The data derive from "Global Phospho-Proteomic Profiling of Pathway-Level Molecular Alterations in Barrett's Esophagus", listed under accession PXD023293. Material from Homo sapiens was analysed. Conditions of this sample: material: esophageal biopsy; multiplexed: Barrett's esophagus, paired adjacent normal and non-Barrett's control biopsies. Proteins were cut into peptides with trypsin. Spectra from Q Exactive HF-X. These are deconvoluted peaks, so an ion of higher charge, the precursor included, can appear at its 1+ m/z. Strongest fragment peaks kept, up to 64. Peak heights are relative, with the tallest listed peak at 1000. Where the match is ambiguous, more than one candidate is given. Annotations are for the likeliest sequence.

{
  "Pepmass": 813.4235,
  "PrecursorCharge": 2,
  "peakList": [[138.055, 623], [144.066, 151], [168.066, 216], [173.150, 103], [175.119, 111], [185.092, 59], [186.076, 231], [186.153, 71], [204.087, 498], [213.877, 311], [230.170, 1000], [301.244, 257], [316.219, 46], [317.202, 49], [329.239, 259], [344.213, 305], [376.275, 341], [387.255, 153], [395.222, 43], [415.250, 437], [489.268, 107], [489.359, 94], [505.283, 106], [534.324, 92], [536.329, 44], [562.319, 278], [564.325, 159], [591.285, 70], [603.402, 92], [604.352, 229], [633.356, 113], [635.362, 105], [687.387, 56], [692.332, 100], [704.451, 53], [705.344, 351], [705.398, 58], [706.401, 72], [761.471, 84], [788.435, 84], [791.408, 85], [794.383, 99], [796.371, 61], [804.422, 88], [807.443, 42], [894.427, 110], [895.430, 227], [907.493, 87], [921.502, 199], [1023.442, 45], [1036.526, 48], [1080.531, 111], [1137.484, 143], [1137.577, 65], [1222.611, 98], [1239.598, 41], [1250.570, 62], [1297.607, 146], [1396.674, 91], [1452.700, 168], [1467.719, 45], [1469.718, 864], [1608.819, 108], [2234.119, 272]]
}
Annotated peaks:
mz,ion
230.170,cleaved tag
301.244,a1
329.239,b1
376.275,y1
489.268,b2
489.359,y2
562.319,a3
603.402,y3
704.451,y4
705.344,b4
761.471,y5
804.422,prec-H2O(2+)
921.502,y6
1023.442,b7
1036.526,y7
1137.484,b8
1137.577,y8
1250.570,b9
1297.607,y9
Proposed peptides: {"[+229.1629]-VC[+57.0215]TDC[+57.0215]GTNLK[+229.1629]": 0.99}
Modifications: a TMT 6/10/11-plex tag on the N-terminus, carbamidomethylation on C2, carbamidomethylation on C5 and a TMT 6/10/11-plex tag on K10
Elemental formula: C61[13C]8H118N16[15N]2O22S2
Backbone bonds with an ion: 9 of 9
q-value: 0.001
Specificity: one end was not made by the enzyme